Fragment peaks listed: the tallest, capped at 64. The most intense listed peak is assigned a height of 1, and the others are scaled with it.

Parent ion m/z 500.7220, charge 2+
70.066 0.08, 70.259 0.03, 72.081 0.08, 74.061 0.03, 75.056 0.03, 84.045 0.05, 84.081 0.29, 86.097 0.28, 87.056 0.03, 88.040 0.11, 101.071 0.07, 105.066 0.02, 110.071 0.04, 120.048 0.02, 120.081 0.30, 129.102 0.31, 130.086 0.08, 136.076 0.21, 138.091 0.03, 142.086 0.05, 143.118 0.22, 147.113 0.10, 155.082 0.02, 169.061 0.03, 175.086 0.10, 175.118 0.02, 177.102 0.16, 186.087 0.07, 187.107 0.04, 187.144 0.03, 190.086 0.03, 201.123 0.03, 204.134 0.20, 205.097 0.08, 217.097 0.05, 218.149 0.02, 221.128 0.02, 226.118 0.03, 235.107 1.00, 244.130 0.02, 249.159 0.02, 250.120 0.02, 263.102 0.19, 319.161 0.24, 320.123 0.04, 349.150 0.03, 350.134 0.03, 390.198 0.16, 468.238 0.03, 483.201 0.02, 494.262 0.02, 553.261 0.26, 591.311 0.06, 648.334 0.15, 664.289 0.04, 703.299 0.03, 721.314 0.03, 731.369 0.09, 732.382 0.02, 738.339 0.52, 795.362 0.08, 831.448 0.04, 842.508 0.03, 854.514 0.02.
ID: DFGQYAD[Carbamidomethyl]K
Match confidence: likely, 75%
Alternative assignments: none
Ions assigned:
- y1, 147.113
- y2, 319.161
- y3, 390.198
- y4, 553.261
- y6, 738.339
- b2, 263.102
- b3, 320.123
- y1-H2O, 129.102
- y1-NH3, 130.086
- y5-NH3, 664.289
- y6-NH3, 721.314
- a1, 88.040
- a2, 235.107
- internal FG-CO, 177.102
- internal GQ, 186.087
- internal FG, 205.097
- internal GQY, 349.150
- Q-NH3 immonium, 84.045
- K-NH3 immonium, 84.081
- Q immonium, 101.071
- F immonium, 120.081
- Y immonium, 136.076

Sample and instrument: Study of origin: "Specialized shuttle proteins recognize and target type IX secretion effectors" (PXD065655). organism=Flavobacterium johnsoniae. Sample conditions: strain: CJ1827 (streptomycin-resistant derivative of ATCC 17061); material: cell lysate; medium: Casitone Yeast Extract (CYE); extract: anti-GFP co-immunoprecipitation after DSSO cross-linking. Protein digestion was performed with trypsin. Analysis was carried out on Q Exactive Plus. Where isotope peaks gave a fragment's charge, it was converted to its singly charged m/z.